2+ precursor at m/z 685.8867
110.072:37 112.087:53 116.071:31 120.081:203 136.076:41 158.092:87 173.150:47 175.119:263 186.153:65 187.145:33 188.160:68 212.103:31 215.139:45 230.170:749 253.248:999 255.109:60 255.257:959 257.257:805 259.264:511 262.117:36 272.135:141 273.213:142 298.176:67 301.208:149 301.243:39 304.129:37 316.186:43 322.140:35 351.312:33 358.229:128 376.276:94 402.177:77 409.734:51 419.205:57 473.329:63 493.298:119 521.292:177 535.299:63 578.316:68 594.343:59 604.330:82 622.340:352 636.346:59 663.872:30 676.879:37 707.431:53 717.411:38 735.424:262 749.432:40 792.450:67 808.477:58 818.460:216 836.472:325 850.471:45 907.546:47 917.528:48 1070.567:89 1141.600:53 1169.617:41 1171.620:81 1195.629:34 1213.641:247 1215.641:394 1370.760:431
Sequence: [TMT6plex]-AGYTLTVFNR
ID confidence: 0.99
Alternatives: n/a
Modified residues: a TMT 6/10/11-plex tag on the N-terminus
Molecular formula: C60[13C]4H100N15[15N]O17
Theoretical neutral mass: 1369.7557 Da
Share of listed intensity explained: 48%
Cleavages seen: 7 of 9
From protein: 3-hydroxyisobutyrate dehydrogenase-like 1, mitochondrial (KIW84_070474, A0A9D4VGU5)
Taxon: Pisum sativum
Precursor neutral mass: 1369.759 Da
Peak assignments: 112.087 imm. R-NH3, 120.081 imm. F, 136.076 imm. Y, 158.092 y1-NH3, 175.119 y1, 230.170 whole tag, 272.135 y2-NH3, 273.213 a1, 298.176 int TLT-H2O, 301.208 b1, 304.129 int GYT-H2O, 316.186 int TLT, 322.140 int GYT, 358.229 b2, 419.205 y3-NH3, 493.298 a3, 521.292 b3, 535.299 y4, 594.343 a4, 604.330 b4-H2O, 622.340 b4, 636.346 y5, 676.879 p-H2O^2, 707.431 a5, 717.411 b5-H2O, 735.424 b5, 749.432 y6, 808.477 a6, 818.460 b6-H2O, 836.472 b6, 850.471 y7, 917.528 b7-H2O, 1070.567 y9, 1370.760 p

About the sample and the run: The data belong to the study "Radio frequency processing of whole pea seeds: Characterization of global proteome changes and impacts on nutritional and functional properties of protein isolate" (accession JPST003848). The sample analysed here came from Lathyrus oleraceus subsp. oleraceus. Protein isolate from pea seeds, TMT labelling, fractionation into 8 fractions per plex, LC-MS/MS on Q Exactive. Sample details: material: seed protein isolate. Digest: trypsin. Data were collected on Q Exactive.